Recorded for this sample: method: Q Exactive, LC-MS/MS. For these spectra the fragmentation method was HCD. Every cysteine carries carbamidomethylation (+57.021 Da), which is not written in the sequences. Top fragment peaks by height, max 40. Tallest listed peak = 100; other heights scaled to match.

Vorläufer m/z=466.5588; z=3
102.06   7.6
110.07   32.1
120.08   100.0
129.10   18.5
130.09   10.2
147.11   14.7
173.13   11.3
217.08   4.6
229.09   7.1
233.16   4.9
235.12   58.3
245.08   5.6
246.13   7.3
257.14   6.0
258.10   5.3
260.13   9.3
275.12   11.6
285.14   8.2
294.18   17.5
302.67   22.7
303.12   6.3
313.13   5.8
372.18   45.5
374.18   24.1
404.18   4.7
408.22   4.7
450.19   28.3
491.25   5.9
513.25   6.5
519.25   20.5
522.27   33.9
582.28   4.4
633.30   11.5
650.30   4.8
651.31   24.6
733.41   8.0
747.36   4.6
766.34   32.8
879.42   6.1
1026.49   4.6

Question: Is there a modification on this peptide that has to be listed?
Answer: No.

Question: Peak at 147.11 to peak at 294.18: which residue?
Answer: The residue matching the gap of 147.07 is phenylalanine (F), residue mass 147.07.

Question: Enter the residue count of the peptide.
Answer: 12 residues long.

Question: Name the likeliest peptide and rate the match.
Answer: PHHFLDEGGNFK
Certainty: very strong, 99%
Other contenders: none in contention

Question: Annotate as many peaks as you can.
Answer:
| m/z | ion |
|---|---|
| 102.06 | imm E |
| 110.07 | imm H |
| 120.08 | imm F |
| 129.10 | y1-H2O |
| 130.09 | y1-NH3 |
| 147.11 | y1 |
| 217.08 | internal-DE-CO |
| 229.09 | internal-GGN |
| 235.12 | b2 |
| 245.08 | internal-DE |
| 257.14 | internal-HF-CO |
| 260.13 | b4++ |
| 275.12 | internal-HH |
| 285.14 | internal-HF |
| 294.18 | y2 |
| 372.18 | b3 |
| 374.18 | b6++ |
| 408.22 | y3 |
| 491.25 | a4 |
| 513.25 | internal-HFLD |
| 519.25 | b4 |
| 522.27 | y5 |
| 582.28 | y10++ |
| 633.30 | y6-H2O |
| 651.31 | y6 |
| 747.36 | b6 |
| 766.34 | y7 |
| 879.42 | y8 |
| 1026.49 | y9 |

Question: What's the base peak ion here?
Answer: Peak at m/z 120.08, assigned imm F: the immonium ion of phenylalanine.

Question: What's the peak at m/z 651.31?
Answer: m/z 651.31 is y6: the last 6 residues (EGGNFK), charge 1+.